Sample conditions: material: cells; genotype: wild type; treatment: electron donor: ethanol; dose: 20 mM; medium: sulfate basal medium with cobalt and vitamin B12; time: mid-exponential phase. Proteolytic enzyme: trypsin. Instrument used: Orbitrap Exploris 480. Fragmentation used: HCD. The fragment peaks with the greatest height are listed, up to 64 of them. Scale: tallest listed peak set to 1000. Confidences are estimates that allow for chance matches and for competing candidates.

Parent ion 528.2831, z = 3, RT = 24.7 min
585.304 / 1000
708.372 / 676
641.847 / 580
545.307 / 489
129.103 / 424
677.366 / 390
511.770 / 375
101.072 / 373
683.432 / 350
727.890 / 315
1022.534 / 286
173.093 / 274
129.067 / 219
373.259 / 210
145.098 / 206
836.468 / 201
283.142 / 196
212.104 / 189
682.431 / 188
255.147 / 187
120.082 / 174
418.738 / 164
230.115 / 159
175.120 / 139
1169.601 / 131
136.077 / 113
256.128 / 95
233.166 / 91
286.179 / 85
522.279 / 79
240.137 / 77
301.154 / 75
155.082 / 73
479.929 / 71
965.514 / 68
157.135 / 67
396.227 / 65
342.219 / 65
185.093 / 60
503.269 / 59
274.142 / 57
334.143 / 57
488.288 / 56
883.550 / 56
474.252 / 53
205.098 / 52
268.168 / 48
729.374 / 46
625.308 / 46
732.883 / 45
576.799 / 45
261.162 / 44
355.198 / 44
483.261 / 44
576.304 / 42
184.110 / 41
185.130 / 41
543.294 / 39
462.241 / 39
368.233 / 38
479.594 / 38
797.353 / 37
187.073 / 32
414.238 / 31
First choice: GATALFGEKYGDVVR
How sure: 0.99
PTMs: none
Calculated monoisotopic mass: 1581.8151 Da
Explained intensity: 80%
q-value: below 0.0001
From protein: Alanine--tRNA ligase (alaS, A0A4P6HHZ8)
Interpreted peaks:
ion	m/z
y1 +R	175.120
y3 +VV	373.259
y4 +D	488.288
y5 +G	545.307
y6 +Y	708.372
y7 +K	836.468
y7^2	418.738
y8 +E	965.514
y8^2	483.261
y9 +G	1022.534
y9^2	511.770
y10 +F	1169.601
y10^2	585.304
y11^2 +L	641.847
y12^2 +A	677.366
y13^2 +T	727.890
b2 +GA	129.067
b3 +T	230.115
b4 +A	301.154
b5 +L	414.238
y8-18^2	474.252
y10-18^2	576.304
b3-18	212.104
b4-18	283.142
b5-18	396.227
b6-18	543.294
a2	101.072
prec-18^3	522.279
internal-AT-28	145.098
internal-AT-18	155.082
internal-AL-28	157.135
internal-AT	173.093
internal-AL	185.130
internal-GE	187.073
internal-FG	205.098
internal-LF-28	233.166
internal-LF	261.162
internal-TAL-18	268.168
internal-TAL	286.179
internal-FGE	334.143
internal-FGEK	462.241
imm F	120.082
imm Y	136.077